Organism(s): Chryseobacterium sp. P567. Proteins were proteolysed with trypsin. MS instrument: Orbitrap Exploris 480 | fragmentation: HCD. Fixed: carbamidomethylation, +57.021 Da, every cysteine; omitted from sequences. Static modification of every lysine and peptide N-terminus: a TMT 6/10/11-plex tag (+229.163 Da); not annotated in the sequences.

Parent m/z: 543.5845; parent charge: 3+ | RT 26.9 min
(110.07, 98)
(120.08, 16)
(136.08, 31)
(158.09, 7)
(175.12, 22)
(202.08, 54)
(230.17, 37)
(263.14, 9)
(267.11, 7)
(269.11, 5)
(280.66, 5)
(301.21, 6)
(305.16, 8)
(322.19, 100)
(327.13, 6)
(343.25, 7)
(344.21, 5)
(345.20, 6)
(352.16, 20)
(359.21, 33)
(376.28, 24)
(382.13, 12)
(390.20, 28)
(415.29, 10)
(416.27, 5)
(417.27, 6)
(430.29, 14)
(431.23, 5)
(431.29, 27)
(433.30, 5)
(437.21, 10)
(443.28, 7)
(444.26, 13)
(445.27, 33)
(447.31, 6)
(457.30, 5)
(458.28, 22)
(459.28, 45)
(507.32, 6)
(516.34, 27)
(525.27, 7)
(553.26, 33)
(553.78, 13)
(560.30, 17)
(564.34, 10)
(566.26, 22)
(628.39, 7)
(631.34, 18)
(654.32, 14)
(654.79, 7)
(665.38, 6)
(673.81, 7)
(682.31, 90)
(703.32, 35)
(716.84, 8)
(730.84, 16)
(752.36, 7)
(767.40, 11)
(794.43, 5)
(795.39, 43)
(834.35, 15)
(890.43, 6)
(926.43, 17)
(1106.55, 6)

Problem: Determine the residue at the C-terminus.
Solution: R = arginine.

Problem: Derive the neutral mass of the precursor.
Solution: 1627.732 Da, from (m/z − 1.00728) × 3.

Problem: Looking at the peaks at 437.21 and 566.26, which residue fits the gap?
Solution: It works out to 129.05, which fits glutamate (E) (residue mass 129.04).

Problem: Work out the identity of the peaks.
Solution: 175.12 (y1 +R) | 322.19 (y2 +F) | 437.21 (y3 +D) | 566.26 (y4 +E) | 703.32 (y5 +H) | 352.16 (y5²⁺) | 834.35 (y6 +M) | 390.20 (b1 +C) | 553.26 (b2 +Y) | 682.31 (b3 +E) | 795.39 (b4 +L) | 926.43 (b5 +M) | 158.09 (y1-NH3) | 305.16 (y2-NH3) | 525.27 (a2) | 654.32 (a3) | 767.40 (a4) | 267.11 (internal-HE) | 269.11 (internal-MH) | 382.13 (internal-HED) | 110.07 (Imm-H) | 120.08 (Imm-F) | 136.08 (Imm-Y) | 230.17 (cleaved tag)

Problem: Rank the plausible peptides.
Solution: CYELMHEDFR [high]